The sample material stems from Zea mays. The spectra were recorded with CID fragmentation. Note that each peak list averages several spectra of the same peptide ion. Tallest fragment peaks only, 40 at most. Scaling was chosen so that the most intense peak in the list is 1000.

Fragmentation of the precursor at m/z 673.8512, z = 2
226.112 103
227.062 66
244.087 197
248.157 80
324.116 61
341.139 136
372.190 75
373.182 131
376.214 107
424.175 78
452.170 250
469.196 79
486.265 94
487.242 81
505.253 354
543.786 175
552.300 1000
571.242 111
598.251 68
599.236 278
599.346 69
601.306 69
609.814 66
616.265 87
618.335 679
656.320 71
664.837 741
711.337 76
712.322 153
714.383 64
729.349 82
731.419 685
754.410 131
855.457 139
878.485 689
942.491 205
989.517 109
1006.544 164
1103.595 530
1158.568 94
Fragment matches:
226.112 → int PQ
227.062 → b2-NH3
244.087 → b2
248.157 → y2
324.116 → b3-NH3
341.139 → b3
373.182 → int PQF
376.214 → y3
452.170 → b4-NH3
469.196 → b4
486.265 → int PQFL
487.242 → y4-H2O
505.253 → y4
543.786 → y9-NH3++
552.300 → y9++
598.251 → b5-H2O
599.236 → b5-NH3
599.346 → int PQFLL
601.306 → y5-NH3
609.814 → y10++
616.265 → b5
618.335 → y5
664.837 → p-H2O++
711.337 → b6-H2O
712.322 → b6-NH3
714.383 → y6-NH3
729.349 → b6
731.419 → y6
878.485 → y7
989.517 → y8-NH3
1006.544 → y8
1103.595 → y9
Suggested sequence: QDPQFLLEQTK (high)
Mods: none; Elemental formula: C60H95N15O20; Monoisotopic mass: 1345.6878 Da